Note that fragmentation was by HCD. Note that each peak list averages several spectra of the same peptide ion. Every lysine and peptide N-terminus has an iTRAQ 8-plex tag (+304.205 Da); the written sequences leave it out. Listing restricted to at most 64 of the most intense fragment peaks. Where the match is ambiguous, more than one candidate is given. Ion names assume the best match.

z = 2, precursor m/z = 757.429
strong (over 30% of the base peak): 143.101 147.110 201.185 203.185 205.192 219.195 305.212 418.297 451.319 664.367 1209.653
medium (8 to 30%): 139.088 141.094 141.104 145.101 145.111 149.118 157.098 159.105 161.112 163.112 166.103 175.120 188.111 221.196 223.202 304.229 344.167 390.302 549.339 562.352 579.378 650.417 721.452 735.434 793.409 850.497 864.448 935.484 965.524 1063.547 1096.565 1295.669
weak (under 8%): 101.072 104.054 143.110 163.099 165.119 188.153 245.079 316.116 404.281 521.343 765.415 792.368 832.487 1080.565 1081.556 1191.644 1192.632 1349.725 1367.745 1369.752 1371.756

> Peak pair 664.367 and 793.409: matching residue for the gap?
The spacing of 129.042 matches glutamate (E), whose residue mass is 129.043.

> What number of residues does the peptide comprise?
It contains 8 residues.

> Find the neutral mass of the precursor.
1512.843 Da, from (m/z − 1.00728) × 2.

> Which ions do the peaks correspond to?
451.32 y1 +K | 579.38 y2 +Q | 650.42 y3 +A | 721.45 y4 +A | 850.50 y5 +E | 965.52 y6 +D | 1096.57 y7 +M | 418.30 b1 +L | 549.34 b2 +M | 664.37 b3 +D | 793.41 b4 +E | 864.45 b5 +A | 935.48 b6 +A | 1063.55 b7 +Q | 562.35 y2-NH3 | 832.49 y5-H2O | 390.30 a1 | 521.34 a2 | 765.42 a4 | 316.12 internal DEA | 101.07 immonium Q | 104.05 immonium M | 305.21 cleaved tag

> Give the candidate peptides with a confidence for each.
LMDEAAQK (0.99)

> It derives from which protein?
Intermembrane phospholipid transport system binding protein MlaC (mlaC, P0ADV7), residues 30 to 37.

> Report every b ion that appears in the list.
b1, b2, b3, b4, b5, b6 and b7.

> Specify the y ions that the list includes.
y1, y2, y3, y4, y5, y6 and y7.

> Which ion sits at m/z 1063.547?
You are looking at b7 at m/z 1063.547, which corresponds to the first 7 residues (LMDEAAQ), charge 1+.